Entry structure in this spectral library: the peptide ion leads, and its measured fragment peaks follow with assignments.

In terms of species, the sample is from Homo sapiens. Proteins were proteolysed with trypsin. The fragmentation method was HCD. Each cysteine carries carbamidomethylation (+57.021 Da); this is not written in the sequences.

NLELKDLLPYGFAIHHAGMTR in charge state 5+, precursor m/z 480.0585
110.07[41] (H immonium),
120.08[100] (F immonium),
129.10[12],
136.08[58] (Y immonium),
141.10[6],
159.09[7],
175.12[7] (y1),
177.10[9] (internal GF-CO),
183.11[8],
183.15[12] (internal LP-CO),
200.14[33] (a2),
205.10[8] (internal GF),
211.14[9] (internal LP),
217.13[19],
228.13[17] (b2),
233.13[45] (internal PY-CO),
245.13[16],
249.16[6],
251.15[6] (internal IH),
261.12[12] (internal PY),
276.13[14] (internal GFA),
318.15[13] (internal PYG),
322.19[6] (internal AIH),
336.67[22] (y6^2+),
357.17[6] (b3),
358.22[6],
365.18[10],
365.44[6],
405.19[39] (y7^2+),
405.24[7],
406.73[69],
455.25[11],
461.74[14] (y8^2+),
464.23[19] (y4),
486.58[53] (y13^3+),
497.26[29] (y9^2+),
522.29[5],
526.27[7],
535.27[36] (y5),
536.26[12],
570.79[14] (y10^2+),
571.28[8],
581.33[7] (b5-NH3),
599.30[70] (y11^2+),
602.32[31],
617.32[7],
637.32[9],
672.33[52] (y6),
674.32[7],
679.33[7],
680.83[47] (y12^2+),
682.35[5],
682.38[6],
712.42[11],
713.38[15] (b6),
715.40[39],
718.36[9],
729.36[19] (y13^2+),
786.39[7],
809.38[30],
812.46[23],
826.47[25] (b7),
922.47[6] (y8),
939.55[10] (b8)
ID confidence: 99%

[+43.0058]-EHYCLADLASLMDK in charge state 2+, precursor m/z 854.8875
129.10[20] (y1-H2O),
130.09[9] (y1-NH3),
136.08[6] (Y immonium),
147.11[25] (y1),
156.08[6],
201.12[10] (internal SL),
221.10[8],
226.12[8],
239.11[13],
244.13[7] (y2-H2O),
245.11[7] (y2-NH3),
249.10[26],
254.15[9],
262.14[53] (y2),
267.11[52],
273.14[19] (internal HY-CO),
293.09[14],
300.16[8] (internal LAD),
301.13[18] (internal HY),
310.11[100] (b2),
324.10[10] (internal YC),
345.16[7] (internal CLA),
352.14[10],
393.18[46] (y3),
412.16[6],
430.17[17],
445.18[11] (a3),
447.19[6] (internal SLMD),
456.15[7],
460.19[8] (internal CLAD),
461.16[7] (internal HYC),
473.18[22] (b3),
482.26[11],
499.23[6],
506.26[15] (y4),
523.23[6] (b8^2+),
542.20[9],
571.31[6],
573.27[6],
590.21[7],
593.30[34] (y5),
605.22[6] (a4),
616.19[8],
623.25[7],
633.21[33] (b4),
664.33[25] (y6),
746.29[14] (b5),
760.31[9],
768.87[12] (y13^2+),
777.42[16] (y7),
817.33[12] (b6),
889.36[11],
892.45[15] (y8),
915.34[7],
932.36[38] (b7),
963.49[21] (y9),
1045.44[12] (b8),
1073.48[6],
1076.58[10],
1185.52[10],
1203.53[6],
1219.60[6],
1236.59[24] (y11),
1399.67[18] (y12)
ID confidence: 99%